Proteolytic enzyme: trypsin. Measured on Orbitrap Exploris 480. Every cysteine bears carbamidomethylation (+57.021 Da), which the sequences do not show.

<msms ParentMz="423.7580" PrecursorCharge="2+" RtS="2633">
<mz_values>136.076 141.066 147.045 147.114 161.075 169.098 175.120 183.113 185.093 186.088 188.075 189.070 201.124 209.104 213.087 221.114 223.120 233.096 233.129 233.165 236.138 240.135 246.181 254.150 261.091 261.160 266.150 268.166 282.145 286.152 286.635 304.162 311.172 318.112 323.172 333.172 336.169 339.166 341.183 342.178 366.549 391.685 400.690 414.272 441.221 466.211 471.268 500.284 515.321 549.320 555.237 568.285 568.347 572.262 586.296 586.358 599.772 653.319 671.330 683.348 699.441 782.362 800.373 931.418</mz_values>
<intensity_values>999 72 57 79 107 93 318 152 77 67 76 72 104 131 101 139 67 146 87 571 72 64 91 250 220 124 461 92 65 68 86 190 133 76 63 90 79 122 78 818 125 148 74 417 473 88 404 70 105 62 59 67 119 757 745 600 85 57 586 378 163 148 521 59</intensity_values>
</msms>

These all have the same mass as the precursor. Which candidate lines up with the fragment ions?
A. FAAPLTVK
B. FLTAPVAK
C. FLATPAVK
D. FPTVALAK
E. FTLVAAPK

FLATPAVK, choice C.

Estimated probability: 0.99
Peak assignments: y1 = 147.114, a2 = 233.165, y2 = 246.181, b2 = 261.160, y4 = 414.272, y5 = 515.321, y6-H2O = 568.347, y6 = 586.358, y7 = 699.441